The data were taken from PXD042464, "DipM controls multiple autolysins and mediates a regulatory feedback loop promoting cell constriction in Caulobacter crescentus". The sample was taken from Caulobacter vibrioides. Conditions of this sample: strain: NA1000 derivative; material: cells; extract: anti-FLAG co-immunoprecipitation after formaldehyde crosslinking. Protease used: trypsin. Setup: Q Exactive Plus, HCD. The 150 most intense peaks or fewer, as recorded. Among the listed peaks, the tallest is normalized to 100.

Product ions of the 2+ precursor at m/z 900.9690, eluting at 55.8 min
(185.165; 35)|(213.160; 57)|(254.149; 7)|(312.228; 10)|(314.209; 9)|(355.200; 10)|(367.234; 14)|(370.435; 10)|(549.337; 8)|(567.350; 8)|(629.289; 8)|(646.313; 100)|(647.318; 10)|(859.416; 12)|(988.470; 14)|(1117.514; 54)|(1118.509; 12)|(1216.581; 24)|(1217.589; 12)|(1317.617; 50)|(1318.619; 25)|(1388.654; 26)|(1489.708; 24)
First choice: VLVTATVEENVPGWMR - secure
Formula: C80H129N21O24S
Precursor error: -0.3 ppm
Explained intensity: 92%
Cleavages seen: 9 of 15
Taxon: Caulobacter vibrioides
Observed mass: 1799.923 Da
Order not shown by the fragments: V1-L2, N10-V11, P12-R16
Marked peaks:
a2: 185.165
b2: 213.160
int VPG: 254.149
b3: 312.228
int LVT: 314.209
b6-H2O: 567.350
y5-NH3: 629.289
y5: 646.313
y5 13C: 647.318
y7: 859.416
y8: 988.470
y9: 1117.514
y9 13C: 1118.509
y10: 1216.581
y10 13C: 1217.589
y11: 1317.617
y11 13C: 1318.619
y12: 1388.654
y13: 1489.708